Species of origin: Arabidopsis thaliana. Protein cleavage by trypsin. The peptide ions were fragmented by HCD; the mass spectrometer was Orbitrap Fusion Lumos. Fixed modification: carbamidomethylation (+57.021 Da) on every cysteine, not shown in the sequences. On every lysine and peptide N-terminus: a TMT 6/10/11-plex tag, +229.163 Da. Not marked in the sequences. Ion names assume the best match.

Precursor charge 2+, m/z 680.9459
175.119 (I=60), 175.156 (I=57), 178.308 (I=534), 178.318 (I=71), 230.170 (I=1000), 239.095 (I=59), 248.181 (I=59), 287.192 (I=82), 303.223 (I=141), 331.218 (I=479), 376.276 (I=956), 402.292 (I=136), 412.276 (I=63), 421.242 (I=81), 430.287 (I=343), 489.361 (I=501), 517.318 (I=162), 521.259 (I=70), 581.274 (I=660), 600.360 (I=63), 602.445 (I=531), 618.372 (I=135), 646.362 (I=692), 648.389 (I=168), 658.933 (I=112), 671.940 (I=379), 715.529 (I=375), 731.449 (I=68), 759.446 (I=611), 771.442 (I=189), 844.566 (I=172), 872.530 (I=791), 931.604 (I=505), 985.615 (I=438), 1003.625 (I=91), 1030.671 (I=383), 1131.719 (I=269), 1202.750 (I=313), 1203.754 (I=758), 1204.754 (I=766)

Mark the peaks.
- intact tag, 230.170
- y1, 376.276
- b6, 872.530
- b4, 646.362
- b5, 759.446
- y3, 602.445
- y6, 931.604
- y2, 489.361
- b1, 331.218
- b7, 985.615
- y7, 1030.671
- precursor-H2O²⁺, 671.940
- y4, 715.529
- b2, 430.287
- y5, 844.566
- b3, 517.318
- a1, 303.223
- a2, 402.292
- a4, 618.372
- a5, 731.449
- b2-H2O, 412.276

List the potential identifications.
TVSEILIK, high

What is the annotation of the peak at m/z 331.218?
That's b1 at m/z 331.218, in other words the first residue (T), charge 1+.

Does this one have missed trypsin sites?
Zero.